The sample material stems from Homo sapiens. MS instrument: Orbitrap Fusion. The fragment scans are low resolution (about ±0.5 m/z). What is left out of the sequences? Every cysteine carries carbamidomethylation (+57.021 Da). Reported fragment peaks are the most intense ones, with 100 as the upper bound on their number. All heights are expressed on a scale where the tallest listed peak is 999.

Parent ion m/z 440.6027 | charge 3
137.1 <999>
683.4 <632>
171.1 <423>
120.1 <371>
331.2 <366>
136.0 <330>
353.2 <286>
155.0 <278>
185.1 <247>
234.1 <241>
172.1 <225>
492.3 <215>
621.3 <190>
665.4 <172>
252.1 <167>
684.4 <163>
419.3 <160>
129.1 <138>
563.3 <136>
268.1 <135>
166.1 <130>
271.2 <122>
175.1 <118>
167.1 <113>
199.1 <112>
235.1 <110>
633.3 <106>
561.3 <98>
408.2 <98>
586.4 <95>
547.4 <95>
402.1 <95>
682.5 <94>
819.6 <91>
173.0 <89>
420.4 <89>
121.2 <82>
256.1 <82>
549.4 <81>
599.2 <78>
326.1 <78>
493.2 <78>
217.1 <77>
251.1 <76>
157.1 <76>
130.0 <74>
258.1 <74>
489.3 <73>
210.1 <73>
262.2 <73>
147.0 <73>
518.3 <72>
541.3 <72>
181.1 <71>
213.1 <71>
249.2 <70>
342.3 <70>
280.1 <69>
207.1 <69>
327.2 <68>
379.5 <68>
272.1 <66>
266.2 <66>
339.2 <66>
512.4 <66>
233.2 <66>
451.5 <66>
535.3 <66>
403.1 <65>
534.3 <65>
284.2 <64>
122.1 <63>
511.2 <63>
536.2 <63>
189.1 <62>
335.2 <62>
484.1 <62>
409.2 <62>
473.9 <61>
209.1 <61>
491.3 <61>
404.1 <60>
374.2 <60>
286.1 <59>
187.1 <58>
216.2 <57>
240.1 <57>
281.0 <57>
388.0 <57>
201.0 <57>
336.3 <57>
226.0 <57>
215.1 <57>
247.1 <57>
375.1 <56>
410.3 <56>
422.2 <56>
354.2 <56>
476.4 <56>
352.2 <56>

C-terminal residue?
Lysine, symbol K.

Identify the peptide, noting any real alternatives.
{"VVGNMK[Label:13C(6)15N(2)]PPK[Label:13C(6)15N(2)]PTK[Label:13C(6)15N(2)]": 0.98}

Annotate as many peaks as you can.
y1 155.0
y3 353.2
y4 489.3
y5 586.4
y6 683.4
y7 819.6
y10++ 561.3
b2 199.1
y1-H2O 137.1
a2 171.1
y2 or b3 256.1
y3 M+1 354.2
y6 M+1 684.4

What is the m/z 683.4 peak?
mz=683.4; ion=y6; description=the last 6 residues (PPKPTK), charge 1+